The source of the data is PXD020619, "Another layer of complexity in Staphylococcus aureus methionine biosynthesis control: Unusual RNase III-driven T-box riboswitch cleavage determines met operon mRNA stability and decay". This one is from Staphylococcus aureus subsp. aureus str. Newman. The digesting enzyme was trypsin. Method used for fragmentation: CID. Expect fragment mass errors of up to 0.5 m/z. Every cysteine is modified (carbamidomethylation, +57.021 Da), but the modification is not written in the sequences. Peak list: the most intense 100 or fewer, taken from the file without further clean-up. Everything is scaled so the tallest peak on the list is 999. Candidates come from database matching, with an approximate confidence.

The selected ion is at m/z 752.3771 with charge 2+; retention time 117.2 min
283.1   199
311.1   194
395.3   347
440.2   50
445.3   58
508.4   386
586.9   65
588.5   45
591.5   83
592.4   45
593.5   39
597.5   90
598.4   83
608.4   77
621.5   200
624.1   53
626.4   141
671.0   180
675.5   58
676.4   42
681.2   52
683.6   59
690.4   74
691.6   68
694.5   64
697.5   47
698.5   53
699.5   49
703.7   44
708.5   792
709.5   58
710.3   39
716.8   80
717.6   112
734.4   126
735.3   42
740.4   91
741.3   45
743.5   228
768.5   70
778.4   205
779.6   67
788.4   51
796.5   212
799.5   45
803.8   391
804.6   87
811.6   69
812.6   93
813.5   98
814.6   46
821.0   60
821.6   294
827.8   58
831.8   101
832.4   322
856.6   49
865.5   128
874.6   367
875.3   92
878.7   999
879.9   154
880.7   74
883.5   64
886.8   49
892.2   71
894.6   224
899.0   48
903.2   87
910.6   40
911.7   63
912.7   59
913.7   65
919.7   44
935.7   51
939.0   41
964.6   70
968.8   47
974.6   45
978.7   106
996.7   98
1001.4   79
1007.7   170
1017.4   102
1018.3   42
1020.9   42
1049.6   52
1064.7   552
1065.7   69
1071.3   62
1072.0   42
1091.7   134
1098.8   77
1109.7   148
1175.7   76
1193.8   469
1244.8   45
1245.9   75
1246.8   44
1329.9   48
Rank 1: YFEGEGLSILGYR
Posterior probability: 0.99
Competing matches: -
Chemical formula: C70H102N16O21; Precursor mass error: -0.6 ppm; Share of listed intensity explained: 54%; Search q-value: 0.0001; Protein match: Glutamate synthase, large subunit (gltB, A0A0H3KEH4); Neutral mass: 1502.740 Da; Residues the ladder does not order: G11-Y12
Explained peaks: 283.1 [a(2)+] | 311.1 [b(2)+] | 395.3 [y(3)+] | 440.2 [b(3)+] | 508.4 [y(4)+] | 597.5 [y(11)++] | 608.4 [b(5)-H2O+] | 621.5 [y(5)+] | 626.4 [b(5)+] | 671.0 [y(12)++] | 690.4 [y(6)-H2O+] | 708.5 [y(6)+] | 709.5 [y(6)+ iso1] | 743.5 [prec-H2O++] | 778.4 [b(7)-H2O+] | 796.5 [b(7)+] | 821.6 [y(7)+] | 865.5 [b(8)-H2O+] | 878.7 [y(8)+] | 883.5 [b(8)+] | 996.7 [b(9)+] | 1007.7 [y(9)+] | 1064.7 [y(10)+] | 1065.7 [y(10)+ iso1] | 1091.7 [b(10)-H2O+] | 1109.7 [b(10)+] | 1175.7 [y(11)-H2O+] | 1193.8 [y(11)+] | 1329.9 [b(12)+]